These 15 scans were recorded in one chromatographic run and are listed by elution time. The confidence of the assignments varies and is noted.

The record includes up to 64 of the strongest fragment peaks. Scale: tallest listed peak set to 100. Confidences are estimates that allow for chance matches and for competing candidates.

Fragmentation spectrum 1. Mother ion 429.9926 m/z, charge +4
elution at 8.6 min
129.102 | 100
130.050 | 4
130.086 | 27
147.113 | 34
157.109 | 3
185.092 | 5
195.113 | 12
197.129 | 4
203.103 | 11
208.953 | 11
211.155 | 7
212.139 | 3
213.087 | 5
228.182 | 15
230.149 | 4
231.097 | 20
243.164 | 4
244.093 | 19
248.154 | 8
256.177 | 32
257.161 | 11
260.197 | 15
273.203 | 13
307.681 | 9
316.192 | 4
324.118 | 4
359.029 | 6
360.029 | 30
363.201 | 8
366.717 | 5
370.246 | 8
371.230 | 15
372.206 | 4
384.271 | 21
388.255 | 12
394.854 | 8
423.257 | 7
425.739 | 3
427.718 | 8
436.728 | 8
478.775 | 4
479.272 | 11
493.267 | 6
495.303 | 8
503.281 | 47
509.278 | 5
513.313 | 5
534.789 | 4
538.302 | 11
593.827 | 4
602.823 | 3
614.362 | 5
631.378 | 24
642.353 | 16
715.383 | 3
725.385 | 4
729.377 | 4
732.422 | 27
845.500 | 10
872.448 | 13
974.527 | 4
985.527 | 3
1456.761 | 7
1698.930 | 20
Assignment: RVISGEVNLERM(+15.99)GIK (prob. 0.90)
Ions assigned: y1 147.11; y2 260.20; y9++ 538.30; y10++ 602.82; b2 256.18; b5 513.31; b5++ 257.16; b6 642.35; b13++ 729.38; y1-H2O 129.10; y1-NH3 130.09; b5-H2O 495.30; b5-H2O++ 248.15; a2 228.18; a6 614.36; parent-NH3++++ 425.74

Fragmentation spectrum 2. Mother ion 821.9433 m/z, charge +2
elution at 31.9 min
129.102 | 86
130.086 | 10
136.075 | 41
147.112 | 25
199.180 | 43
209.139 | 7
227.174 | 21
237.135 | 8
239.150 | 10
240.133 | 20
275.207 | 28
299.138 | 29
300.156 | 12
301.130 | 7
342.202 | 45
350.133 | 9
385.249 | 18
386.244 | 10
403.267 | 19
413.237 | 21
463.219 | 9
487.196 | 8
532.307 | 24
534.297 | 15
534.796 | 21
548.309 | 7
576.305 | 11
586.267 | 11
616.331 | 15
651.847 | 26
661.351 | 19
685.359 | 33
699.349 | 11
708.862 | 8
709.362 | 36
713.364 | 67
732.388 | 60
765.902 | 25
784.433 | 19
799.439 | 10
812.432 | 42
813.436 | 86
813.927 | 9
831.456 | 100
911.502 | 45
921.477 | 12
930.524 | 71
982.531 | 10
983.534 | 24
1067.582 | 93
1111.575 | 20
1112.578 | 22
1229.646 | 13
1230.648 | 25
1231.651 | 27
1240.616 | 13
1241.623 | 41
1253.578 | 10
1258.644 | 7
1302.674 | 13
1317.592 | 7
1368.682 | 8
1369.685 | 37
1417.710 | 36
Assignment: LLDAYHVVAEEQKK (prob. 0.99)
Ions assigned: y1 147.11; y2 275.21; y3 403.27; y4 532.31; y5 661.35; y6 732.39; y7 831.46; y8 930.52; y9 1067.58; y9++ 534.30; y10 1230.65; y12++ 708.86; b2 227.17; b3 342.20; b4 413.24; b5 576.31; b6 713.36; b7 812.43; b8 911.50; b9 982.53; b10 1111.58; b11 1240.62; b12 1368.68; y1-H2O 129.10; y1-NH3 130.09; y3-NH3 386.24; a2 199.18; a5 548.31; a7 784.43; parent-NH3++ 813.44; HV-CO internal 209.14; HV internal 237.14; LDA internal 300.16; YH internal 301.13; DAY internal 350.13; LDAY internal 463.22; DAYH internal 487.20; immonium Y 136.08; b10 isotope 1112.58; y10 isotope 1231.65

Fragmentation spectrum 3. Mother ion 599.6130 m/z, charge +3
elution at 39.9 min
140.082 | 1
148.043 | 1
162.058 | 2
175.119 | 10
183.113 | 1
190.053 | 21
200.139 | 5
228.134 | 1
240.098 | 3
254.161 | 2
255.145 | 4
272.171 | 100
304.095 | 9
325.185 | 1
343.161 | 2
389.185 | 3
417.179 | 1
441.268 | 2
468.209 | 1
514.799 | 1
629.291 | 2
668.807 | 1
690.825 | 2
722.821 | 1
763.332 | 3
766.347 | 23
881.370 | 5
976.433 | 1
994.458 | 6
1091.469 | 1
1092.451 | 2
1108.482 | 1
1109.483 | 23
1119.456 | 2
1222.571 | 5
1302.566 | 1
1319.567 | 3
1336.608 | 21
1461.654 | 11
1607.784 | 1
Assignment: (+42.01)-M(+15.99)NIDLDHREDLDPR (prob. 0.90)
Ions assigned: y1 175.12; y2 272.17; y11++ 690.83; y13 1607.78; b1 190.05; b2 304.10; b3 417.18; b12++ 763.33; y2-H2O 254.16; y2-NH3 255.15; b2-CH4SO 240.10; b4-CH4SO 468.21; b12-CH4SO 1461.65; a1 162.06; a3 389.19; NI-CO internal 200.14; NI internal 228.13; NID internal 343.16

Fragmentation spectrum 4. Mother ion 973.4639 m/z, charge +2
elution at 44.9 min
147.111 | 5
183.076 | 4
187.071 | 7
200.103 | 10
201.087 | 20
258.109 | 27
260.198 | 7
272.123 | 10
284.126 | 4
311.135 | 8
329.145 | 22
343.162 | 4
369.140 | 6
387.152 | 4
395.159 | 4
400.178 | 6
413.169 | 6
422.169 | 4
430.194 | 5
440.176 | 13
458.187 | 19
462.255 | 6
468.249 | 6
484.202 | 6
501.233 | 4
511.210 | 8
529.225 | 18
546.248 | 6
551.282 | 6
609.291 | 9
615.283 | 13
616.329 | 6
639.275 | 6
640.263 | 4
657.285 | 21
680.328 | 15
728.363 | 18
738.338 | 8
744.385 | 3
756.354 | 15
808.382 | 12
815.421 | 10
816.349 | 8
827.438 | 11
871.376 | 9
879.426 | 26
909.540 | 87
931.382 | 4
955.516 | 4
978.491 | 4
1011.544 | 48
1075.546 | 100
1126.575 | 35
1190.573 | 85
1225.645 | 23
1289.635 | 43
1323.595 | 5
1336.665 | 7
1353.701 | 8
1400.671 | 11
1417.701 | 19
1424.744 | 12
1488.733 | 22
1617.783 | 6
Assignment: AGEAEAQVDPVAQAM(+15.99)SDIK (prob. 0.99)
Ions assigned: y1 147.11; y2 260.20; y4 462.26; y5 609.29; y6 680.33; y7 808.38; y8 879.43; y9 978.49; y10 1075.55; y11 1190.57; y12 1289.64; y13 1417.70; y14 1488.73; y15 1617.78; b3 258.11; b4 329.15; b5 458.19; b6 529.23; b7 657.29; b8 756.35; b9 871.38; y6-CH4SO 616.33; y7-CH4SO 744.39; y8-CH4SO 815.42; y10-CH4SO 1011.54; y11-CH4SO 1126.58; y12-CH4SO 1225.65; y13-CH4SO 1353.70; y13-NH3 1400.67; y14-CH4SO 1424.74; b4-H2O 311.14; b5-H2O 440.18; b6-H2O 511.21; b7-H2O 639.28; b7-NH3 640.26; b8-H2O 738.34; a5 430.19; a6 501.23; EA-H2O internal 183.08; GE internal 187.07; AQ internal 200.10; EA internal 201.09; AEA internal 272.12; QVD internal 343.16; GEAE internal 387.15

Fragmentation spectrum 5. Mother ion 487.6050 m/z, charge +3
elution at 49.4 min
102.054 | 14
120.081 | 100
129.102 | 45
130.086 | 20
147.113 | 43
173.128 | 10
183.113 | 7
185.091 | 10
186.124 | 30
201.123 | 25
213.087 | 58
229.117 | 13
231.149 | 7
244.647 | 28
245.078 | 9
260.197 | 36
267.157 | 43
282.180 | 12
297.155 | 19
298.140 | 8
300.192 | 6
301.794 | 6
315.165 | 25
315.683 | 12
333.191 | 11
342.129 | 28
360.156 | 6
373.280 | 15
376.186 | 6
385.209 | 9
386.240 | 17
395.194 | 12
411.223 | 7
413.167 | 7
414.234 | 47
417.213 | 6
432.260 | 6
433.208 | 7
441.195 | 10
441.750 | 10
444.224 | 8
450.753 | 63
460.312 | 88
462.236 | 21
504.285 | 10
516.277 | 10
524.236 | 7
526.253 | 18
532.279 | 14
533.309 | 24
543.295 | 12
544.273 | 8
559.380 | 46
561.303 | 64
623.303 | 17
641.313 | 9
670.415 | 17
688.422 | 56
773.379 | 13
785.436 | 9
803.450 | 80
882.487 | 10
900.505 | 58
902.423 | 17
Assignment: GKEVFPDEVSLIK (prob. 0.99)
Ions assigned: y1 147.11; y2 260.20; y3 373.28; y4 460.31; y5 559.38; y6 688.42; y7 803.45; y8 900.51; y8++ 450.75; b2 186.12; b3 315.17; b4 414.23; b5 561.30; b7 773.38; b8 902.42; y1-H2O 129.10; y1-NH3 130.09; y6-H2O 670.42; y7-H2O 785.44; y8-H2O 882.49; y8-H2O++ 441.75; b3-H2O 297.16; b3-NH3 298.14; b5-H2O 543.30; b5-NH3 544.27; a4 386.24; a5 533.31; SL-CO internal 173.13; SL-H2O internal 183.11; PD-CO internal 185.09; SL internal 201.12; PD internal 213.09; EV internal 229.12; DE internal 245.08; VSL-H2O internal 282.18; VSL internal 300.19; PDE internal 342.13; FPD internal 360.16; EVF internal 376.19; PDEV internal 441.20; PDEVSL internal 641.31; immonium E 102.05; immonium F 120.08

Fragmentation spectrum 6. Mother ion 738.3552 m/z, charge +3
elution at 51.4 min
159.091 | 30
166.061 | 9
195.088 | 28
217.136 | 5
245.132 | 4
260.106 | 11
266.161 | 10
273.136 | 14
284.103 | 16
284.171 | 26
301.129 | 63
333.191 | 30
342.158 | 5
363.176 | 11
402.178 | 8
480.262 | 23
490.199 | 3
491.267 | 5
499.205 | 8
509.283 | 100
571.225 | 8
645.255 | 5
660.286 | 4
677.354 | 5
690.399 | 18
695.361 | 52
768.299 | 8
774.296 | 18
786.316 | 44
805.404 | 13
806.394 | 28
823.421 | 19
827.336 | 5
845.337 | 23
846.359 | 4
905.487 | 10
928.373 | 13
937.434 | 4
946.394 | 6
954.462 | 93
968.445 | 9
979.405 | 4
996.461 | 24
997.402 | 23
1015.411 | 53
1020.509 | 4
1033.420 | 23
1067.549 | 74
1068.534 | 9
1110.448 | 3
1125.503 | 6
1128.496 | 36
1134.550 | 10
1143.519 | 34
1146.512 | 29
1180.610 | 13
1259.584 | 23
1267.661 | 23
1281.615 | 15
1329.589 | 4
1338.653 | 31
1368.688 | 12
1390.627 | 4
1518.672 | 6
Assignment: YHTGADEATSIIMQWPQHK (prob. 0.99)
Ions assigned: y2 284.17; y4 509.28; y5 695.36; y6 823.42; y7 954.46; y8 1067.55; y9 1180.61; y10 1267.66; y11 1368.69; b2 301.13; b3 402.18; b6 645.26; b7 774.30; b8 845.34; b9 946.39; b10 1033.42; b11 1146.51; b12 1259.58; b13 1390.63; b14 1518.67; y2-H2O 266.16; y6-NH3 806.39; y7-NH3 937.43; b8-H2O 827.34; b9-H2O 928.37; b10-H2O 1015.41; b11-H2O 1128.50; a2 273.14; IM-CO internal 217.14; IM internal 245.13; MQ internal 260.11; PQH internal 363.18; immonium W 159.09
Apparently also in the isolation window: HGFNDTNPIFWK (2+, m/z 738.36): b2 195.09; y2 333.19; b3 342.16; y3 480.26; b5 571.23; y5 690.40; b7 786.32; y7 905.49; y8 1020.51; y9 1134.55; b10 1143.52; y11 1338.65

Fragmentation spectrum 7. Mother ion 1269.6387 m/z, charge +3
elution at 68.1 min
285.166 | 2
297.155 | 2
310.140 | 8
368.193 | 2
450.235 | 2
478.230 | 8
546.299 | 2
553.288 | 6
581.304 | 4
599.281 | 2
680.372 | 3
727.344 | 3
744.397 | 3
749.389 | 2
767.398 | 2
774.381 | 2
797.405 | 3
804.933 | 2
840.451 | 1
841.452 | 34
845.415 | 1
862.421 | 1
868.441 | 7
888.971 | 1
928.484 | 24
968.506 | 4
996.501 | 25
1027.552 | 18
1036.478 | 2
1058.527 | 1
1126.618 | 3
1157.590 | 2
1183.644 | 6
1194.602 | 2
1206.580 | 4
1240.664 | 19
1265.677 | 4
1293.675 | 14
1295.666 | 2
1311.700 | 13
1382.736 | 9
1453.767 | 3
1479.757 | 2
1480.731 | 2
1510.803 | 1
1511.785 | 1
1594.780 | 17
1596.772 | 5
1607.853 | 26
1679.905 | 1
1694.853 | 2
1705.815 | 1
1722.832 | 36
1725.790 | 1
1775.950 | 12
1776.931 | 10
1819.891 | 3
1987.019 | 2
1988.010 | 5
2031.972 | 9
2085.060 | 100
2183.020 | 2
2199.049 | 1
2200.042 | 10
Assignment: AGRPGNPFAQPTVWDQPPDPAPGAAAGGVVSPPTGAAATR (prob. 0.99)
Ions assigned: y6 546.30; y8 744.40; y9 841.45; y10 928.48; y11 1027.55; y12 1126.62; y13 1183.64; y14 1240.66; y15 1311.70; y16 1382.74; y17 1453.77; y18 1510.80; y19 1607.85; y21 1775.95; y23 1988.01; y24 2085.06; b3 285.17; b6 553.29; b8 797.41; b9 868.44; b10 996.50; b12 1194.60; b13 1293.68; b14 1479.76; b15 1594.78; b16 1722.83; b17 1819.89; b19 2031.97; b21 2200.04; b16-NH3 1705.82; b21-NH3 2183.02; a9 840.45; a10 968.51; a13 1265.68; AQP internal 297.16; PPD internal 310.14; PGAAA internal 368.19; PPDPA internal 478.23; PTVWD internal 599.28; PTVWDQ internal 727.34

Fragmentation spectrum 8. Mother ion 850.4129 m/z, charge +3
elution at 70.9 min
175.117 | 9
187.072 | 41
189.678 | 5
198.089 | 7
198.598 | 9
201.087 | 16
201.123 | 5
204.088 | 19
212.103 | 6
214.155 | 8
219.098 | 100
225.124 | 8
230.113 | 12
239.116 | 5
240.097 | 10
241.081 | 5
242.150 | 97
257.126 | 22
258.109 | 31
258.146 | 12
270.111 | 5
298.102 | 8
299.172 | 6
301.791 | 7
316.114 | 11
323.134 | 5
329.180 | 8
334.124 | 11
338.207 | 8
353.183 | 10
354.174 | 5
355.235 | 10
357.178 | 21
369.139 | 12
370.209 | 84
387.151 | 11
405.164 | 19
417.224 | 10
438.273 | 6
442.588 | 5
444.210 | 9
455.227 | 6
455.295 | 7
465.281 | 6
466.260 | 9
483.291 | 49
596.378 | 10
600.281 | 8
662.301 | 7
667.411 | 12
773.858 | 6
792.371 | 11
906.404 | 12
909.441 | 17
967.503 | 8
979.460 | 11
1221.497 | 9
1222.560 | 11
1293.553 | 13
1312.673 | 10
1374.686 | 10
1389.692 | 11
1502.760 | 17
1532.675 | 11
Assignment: IQQILANWDKYQEEGASGIADAE (prob. 0.90)
Ions assigned: y2 219.10; y3 334.12; y4 405.16; y7 662.30; b2 242.15; b3 370.21; b4 483.29; b5 596.38; b6 667.41; y2-H2O 201.09; y3-H2O 316.11; y4-H2O 387.15; b2-NH3 225.12; b3-NH3 353.18; b4-H2O 465.28; b4-NH3 466.26; b17-NH3++ 979.46; a2 214.16; a4 455.30; EG internal 187.07; QE-CO internal 230.11; QE-H2O internal 240.10; QQ internal 257.13; QE internal 258.11; SGI internal 258.15; LAN internal 299.17; ASGI internal 329.18; QIL internal 355.24; GIAD internal 357.18

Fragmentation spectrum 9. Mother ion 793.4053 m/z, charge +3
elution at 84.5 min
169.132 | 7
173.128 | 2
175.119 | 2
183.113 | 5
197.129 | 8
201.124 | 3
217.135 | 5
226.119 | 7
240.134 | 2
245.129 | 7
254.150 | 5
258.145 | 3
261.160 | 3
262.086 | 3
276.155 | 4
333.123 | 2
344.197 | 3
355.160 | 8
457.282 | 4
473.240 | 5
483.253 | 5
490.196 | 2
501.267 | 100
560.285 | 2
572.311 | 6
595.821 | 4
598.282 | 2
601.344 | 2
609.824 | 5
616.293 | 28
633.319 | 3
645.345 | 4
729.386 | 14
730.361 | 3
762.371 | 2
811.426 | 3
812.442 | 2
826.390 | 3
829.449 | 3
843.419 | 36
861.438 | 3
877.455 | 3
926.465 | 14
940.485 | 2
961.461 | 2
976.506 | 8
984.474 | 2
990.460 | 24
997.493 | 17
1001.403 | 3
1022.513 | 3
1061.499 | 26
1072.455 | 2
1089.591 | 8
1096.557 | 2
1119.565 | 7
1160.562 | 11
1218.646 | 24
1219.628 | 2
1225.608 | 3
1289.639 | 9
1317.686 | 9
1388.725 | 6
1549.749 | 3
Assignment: VPFLDKEFLEVAM(+15.99)NIDPQEK (prob. 0.99)
Ions assigned: y2 276.16; y4 501.27; y5 616.29; y6 729.39; y7 843.42; y8 990.46; y9 1061.50; y10 1160.56; y13 1549.75; y16++ 961.46; b2 197.13; b3 344.20; b4 457.28; b5 572.31; b7 829.45; b8 976.51; b9 1089.59; b10 1218.65; b10++ 609.82; b11 1317.69; b12 1388.73; y2-H2O 258.15; y4-H2O 483.25; y5-H2O 598.28; y7-NH3 826.39; y9-CH4SO 997.49; y10-CH4SO 1096.56; y11-CH4SO 1225.61; b7-H2O 811.43; a2 169.13; PF-CO internal 217.14; PQ internal 226.12; PF internal 245.13; FL internal 261.16; M(+15.99)N internal 262.09; AM(+15.99)N internal 333.12; PQE internal 355.16; PFLD internal 473.24; M(+15.99)NID internal 490.20

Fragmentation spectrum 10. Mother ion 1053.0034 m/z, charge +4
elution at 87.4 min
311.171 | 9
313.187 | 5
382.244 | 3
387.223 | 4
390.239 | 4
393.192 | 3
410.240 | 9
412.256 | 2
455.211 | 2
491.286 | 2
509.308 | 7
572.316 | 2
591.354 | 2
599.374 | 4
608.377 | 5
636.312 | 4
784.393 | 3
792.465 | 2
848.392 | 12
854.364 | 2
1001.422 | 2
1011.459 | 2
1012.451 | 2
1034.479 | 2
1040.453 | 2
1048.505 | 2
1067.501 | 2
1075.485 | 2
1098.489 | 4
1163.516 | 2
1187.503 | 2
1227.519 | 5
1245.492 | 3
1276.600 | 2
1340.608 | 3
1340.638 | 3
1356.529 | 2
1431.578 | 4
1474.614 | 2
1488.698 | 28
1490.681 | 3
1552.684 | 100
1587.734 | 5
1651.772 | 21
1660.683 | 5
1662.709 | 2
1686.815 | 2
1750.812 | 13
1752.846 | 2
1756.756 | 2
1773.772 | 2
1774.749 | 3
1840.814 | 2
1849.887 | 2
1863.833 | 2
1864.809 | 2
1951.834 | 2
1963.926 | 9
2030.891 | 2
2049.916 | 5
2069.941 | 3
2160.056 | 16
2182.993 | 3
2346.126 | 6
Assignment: IYLTQDEFGLDSHNTEWPVNVVVPDIESYPDKDM(+15.99)AR (prob. 0.90)
Ions assigned: y3 393.19; y5 636.31; y7 848.39; y8 1011.46; y9 1098.49; y10 1227.52; y11 1340.61; y13 1552.68; y14 1651.77; y15 1750.81; y16 1849.89; y17 1963.93; y19 2160.06; y20 2346.13; b3 390.24; b4 491.29; b9 1067.50; b16 1863.83; b17 2049.92; y5-CH4SO 572.32; y7-CH4SO 784.39; y13-CH4SO 1488.70; parent-H2O++++ 1048.51; PVN internal 311.17; VNV internal 313.19; PVNV internal 410.24; VNVV internal 412.26; PDIE internal 455.21; PVNVV internal 509.31; PVNVVV internal 608.38

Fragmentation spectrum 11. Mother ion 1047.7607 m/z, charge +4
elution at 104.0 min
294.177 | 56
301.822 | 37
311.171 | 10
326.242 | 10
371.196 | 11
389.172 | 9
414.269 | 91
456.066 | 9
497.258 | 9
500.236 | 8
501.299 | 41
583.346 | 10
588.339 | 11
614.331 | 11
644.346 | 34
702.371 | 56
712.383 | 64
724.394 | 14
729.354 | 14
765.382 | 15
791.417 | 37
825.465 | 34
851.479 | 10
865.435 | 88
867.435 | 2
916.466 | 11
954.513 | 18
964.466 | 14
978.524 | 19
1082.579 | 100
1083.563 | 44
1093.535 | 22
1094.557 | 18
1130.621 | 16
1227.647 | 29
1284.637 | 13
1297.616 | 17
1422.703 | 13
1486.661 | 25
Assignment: VLLGEAEIEQPITAYIFTGQGSQEQGMGM(+15.99)DLYNSSPVAK (prob. 0.80); VLLGEAEIEQPITAYIFTGQGSQEQGM(+15.99)GMDLYNSSPVAK (prob. 0.10)
Ions assigned (top candidate): y4 414.27; y5 501.30; y6 588.34; y7 702.37; y8 865.44; y9 978.52; y10 1093.54; y12 1297.62; b3 326.24; b6 583.35; b7 712.38; b8 825.47; b9 954.51; b10 1082.58; EIEQ internal 500.24

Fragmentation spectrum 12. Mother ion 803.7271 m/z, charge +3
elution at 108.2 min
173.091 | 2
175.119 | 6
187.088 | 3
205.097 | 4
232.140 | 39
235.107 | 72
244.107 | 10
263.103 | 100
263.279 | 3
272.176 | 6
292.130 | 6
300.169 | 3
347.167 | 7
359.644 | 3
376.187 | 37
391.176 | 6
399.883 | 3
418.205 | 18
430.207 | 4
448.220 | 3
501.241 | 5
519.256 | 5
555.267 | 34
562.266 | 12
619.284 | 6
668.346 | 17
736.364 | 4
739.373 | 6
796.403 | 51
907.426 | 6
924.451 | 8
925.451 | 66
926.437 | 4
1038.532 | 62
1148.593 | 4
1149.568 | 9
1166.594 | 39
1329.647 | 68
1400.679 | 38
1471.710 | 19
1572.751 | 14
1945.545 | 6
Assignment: DFLWGFATAAYQIEGAIHADGR (prob. 0.99)
Ions assigned: y1 175.12; y2 232.14; y3 347.17; y4 418.21; y5 555.27; y6 668.35; y7 739.37; y8 796.40; y9 925.45; y10 1038.53; y11 1166.59; y12 1329.65; y13 1400.68; y14 1471.71; y14++ 736.36; y15 1572.75; y18++ 924.45; b2 263.10; b3 376.19; b4 562.27; b5 619.28; y9-H2O 907.43; y11-H2O 1148.59; y11-NH3 1149.57; a2 235.11; AT internal 173.09; GF internal 205.10; WG internal 244.11; LW-CO internal 272.18; YQ internal 292.13; LW internal 300.17; WGF internal 391.18

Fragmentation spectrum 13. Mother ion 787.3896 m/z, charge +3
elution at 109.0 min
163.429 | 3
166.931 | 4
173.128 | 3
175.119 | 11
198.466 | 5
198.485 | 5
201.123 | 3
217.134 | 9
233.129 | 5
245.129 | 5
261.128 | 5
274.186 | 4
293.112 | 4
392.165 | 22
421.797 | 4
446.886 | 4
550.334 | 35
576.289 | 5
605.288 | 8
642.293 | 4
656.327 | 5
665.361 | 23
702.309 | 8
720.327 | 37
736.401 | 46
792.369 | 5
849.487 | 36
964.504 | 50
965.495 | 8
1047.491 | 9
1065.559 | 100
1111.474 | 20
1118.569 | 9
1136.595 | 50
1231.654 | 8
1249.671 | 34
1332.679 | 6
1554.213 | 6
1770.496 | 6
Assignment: M(+15.99)KESLDPFM(+15.99)LATDLADYLVR (prob. 0.99)
Ions assigned: y1 175.12; y2 274.19; y4 550.33; y5 665.36; y6 736.40; y7 849.49; y8 964.50; y9 1065.56; y10 1136.60; y11 1249.67; b5 605.29; b6 720.33; b9 1111.47; y10-H2O 1118.57; y11-H2O 1231.65; b6-CH4SO 656.33; b6-H2O 702.31; SL-CO internal 173.13; SL internal 201.12; PF-CO internal 217.13; PF internal 245.13; M(+15.99)L internal 261.13; PFM(+15.99) internal 392.17; PFM(+15.99)LA internal 576.29

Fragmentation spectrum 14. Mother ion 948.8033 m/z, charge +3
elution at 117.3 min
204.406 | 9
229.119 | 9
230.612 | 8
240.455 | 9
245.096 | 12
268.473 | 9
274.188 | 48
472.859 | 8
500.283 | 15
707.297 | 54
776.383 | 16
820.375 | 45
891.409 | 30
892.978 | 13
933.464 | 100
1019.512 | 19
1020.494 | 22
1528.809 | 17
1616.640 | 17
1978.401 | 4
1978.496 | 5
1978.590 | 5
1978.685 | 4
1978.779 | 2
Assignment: (-17.03)-QETIDHLLPM(+15.99)FLQM(+15.99)LKDEFPEVR (prob. 0.90)
Ions assigned: y2 274.19; y4 500.28; y6 776.38; y7 891.41; y8 1019.51; b6 707.30; b7 820.38; b8 933.46; ID internal 229.12; PM(+15.99) internal 245.10

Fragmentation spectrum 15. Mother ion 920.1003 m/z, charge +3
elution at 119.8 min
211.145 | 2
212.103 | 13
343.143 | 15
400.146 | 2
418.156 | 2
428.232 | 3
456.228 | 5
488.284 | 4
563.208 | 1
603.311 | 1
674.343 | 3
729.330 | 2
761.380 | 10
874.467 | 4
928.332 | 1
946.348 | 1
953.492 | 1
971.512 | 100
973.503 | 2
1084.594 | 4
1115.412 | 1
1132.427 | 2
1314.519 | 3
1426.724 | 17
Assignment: DTNSYSFMWSIPNMIPLSADEIAR (prob. 0.90)
Ions assigned: y4 488.28; y5 603.31; y6 674.34; y7 761.38; y8 874.47; y9 971.51; y10 1084.59; y13 1426.72; b4 418.16; b8 946.35; b9 1132.43; y9-H2O 953.49; b4-H2O 400.15; b5-H2O 563.21; b9-NH3 1115.41; IP internal 211.15; PN internal 212.10; PNM internal 343.14; IPNM internal 456.23

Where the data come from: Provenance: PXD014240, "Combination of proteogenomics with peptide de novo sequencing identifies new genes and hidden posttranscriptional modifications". Taxonomy: Sordaria macrospora. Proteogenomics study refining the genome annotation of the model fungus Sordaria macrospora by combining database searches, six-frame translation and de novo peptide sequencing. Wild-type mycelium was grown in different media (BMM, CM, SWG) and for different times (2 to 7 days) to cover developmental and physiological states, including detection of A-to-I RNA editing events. Sample conditions: strain: R19027 (wild type); genotype: wild type; genome: PRJNA391581; material: mycelium; time: 7 days; medium: BMM liquid medium; method: trypsin digestion, pH 8. Enzymatic digestion was performed using trypsin.